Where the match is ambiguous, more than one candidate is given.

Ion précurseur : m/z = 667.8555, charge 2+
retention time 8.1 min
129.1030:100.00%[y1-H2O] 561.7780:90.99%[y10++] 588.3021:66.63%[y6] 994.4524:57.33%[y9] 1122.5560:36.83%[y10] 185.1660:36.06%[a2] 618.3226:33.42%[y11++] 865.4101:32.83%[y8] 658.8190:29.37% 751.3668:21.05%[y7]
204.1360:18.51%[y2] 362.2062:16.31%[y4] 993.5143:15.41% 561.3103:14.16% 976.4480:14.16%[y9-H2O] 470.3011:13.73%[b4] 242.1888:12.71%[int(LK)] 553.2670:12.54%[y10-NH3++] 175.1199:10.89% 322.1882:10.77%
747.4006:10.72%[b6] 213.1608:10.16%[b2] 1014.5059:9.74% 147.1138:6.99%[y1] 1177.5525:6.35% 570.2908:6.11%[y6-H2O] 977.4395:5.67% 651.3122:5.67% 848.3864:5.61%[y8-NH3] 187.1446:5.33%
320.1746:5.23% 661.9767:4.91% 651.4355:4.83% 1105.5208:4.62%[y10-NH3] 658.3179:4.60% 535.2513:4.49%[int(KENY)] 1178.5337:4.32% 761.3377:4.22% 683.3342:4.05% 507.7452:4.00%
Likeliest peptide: VLKENYPESAGK
Conf.: secure, 99%
Modifications: none; Chemical formula: C59H95N15O20; Monoisotopic mass: 1333.6878 Da; Error: +6.5 ppm; Cleavages seen: 9 of 11; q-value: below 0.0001; Precursor neutral mass: 1333.696 Da; Residues the ladder does not order: P7-E8, S9-A10

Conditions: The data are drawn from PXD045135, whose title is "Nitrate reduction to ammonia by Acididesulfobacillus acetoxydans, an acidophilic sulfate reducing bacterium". Sample from Acididesulfobacillus acetoxydans. Recorded for this sample: strain: DSM 29876; material: cells; medium: anoxic basal medium with glycerol and yeast extract; time: mid-exponential phase; treatment: sulfate as electron acceptor (20 mM sulfate). The peptides result from digestion with trypsin. Acquisition: HCD on Orbitrap Exploris 480.